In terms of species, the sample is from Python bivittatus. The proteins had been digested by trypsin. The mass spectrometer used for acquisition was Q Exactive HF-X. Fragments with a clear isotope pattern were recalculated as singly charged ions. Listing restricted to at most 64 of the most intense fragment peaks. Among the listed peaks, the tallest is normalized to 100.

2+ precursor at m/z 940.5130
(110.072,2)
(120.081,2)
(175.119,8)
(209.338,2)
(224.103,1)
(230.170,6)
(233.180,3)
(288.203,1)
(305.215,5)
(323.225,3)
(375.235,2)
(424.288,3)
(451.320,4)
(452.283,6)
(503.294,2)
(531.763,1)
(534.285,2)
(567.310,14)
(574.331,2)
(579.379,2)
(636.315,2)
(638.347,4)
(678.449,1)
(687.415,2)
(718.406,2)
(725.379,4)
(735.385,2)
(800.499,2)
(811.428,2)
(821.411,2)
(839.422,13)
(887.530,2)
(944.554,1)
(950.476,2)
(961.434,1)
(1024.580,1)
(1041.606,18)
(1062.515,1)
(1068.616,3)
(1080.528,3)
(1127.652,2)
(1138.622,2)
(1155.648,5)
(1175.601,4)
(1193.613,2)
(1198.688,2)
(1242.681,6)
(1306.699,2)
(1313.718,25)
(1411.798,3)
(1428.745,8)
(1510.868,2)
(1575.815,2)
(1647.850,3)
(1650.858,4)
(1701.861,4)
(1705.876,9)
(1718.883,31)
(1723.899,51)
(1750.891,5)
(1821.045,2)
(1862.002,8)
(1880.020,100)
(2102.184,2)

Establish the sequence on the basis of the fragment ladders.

The precursor ion (m/z 940.5130, charge 2+) has a neutral mass of 1879.011 Da.

In the y series, reading runs from the C-terminus and begins at water plus a proton (19.018):
y1 175.119: +156.101 = R
y2 288.203: +113.084 = L/I
y3 375.235: +87.032 = S
y4 503.294: +128.059 = Q
y5 574.331: +71.037 = A
y6 687.415: +113.084 = L/I
y7 800.499: +113.084 = L/I
y8 887.530: +87.031 = S
y9 944.554: +57.024 = G
y10 1041.606: +97.052 = P
y11 1155.648: +114.042 = N
y12 1242.681: +87.033 = S
y13 1313.718: +71.037 = A
y14 1428.745: +115.027 = D
Last y -> MH+ (whole peptide): 451.27 = F with the terminal +304.21

The b-ion series, read from the N-terminus, with a start of 1.007 (one proton):
b1 452.283: +451.276 = F with the terminal +304.21
b2 567.310: +115.027 = D
b3 638.347: +71.037 = A
b4 725.379: +87.032 = S
b5 839.422: +114.043 = N
b 1080.528: +241.106 = an unread stretch
b 1193.613: +113.085 = L/I
b 1306.699: +113.086 = L/I

The peptide assignment is (+304.21)-FDASNPGSLLAQSLR, for which the calculated mass is 1879.012 Da. The steps do not tell L from I, so the letters chosen there are not shown by the ladders.

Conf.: 99%
Explained peaks: {"175.119": "y1+ +R", "288.203": "y2+ +L", "375.235": "y3+ +S", "503.294": "y4+ +Q", "574.331": "y5+ +A", "687.415": "y6+ +L", "800.499": "y7+ +L", "887.530": "y8+ +S", "944.554": "y9+ +G", "1041.606": "y10+ +P", "1155.648": "y11+ +N", "1242.681": "y12+ +S", "1313.718": "y13+ +A", "1428.745": "y14+ +D", "452.283": "b1+ +(+304.21)-F", "567.310": "b2+ +D", "638.347": "b3+ +A", "725.379": "b4+ +S", "839.422": "b5+ +N", "1080.528": "b8+ +PGS", "1193.613": "b9+ +L", "1306.699": "b10+ +L", "1024.580": "y10-NH3+", "1138.622": "y11-NH3+", "821.411": "b5-H2O+", "1062.515": "b8-H2O+", "1175.601": "b9-H2O+", "424.288": "a1+", "811.428": "a5+", "1880.020": "precursor+", "120.081": "imm. F", "305.215": "cleaved tag"}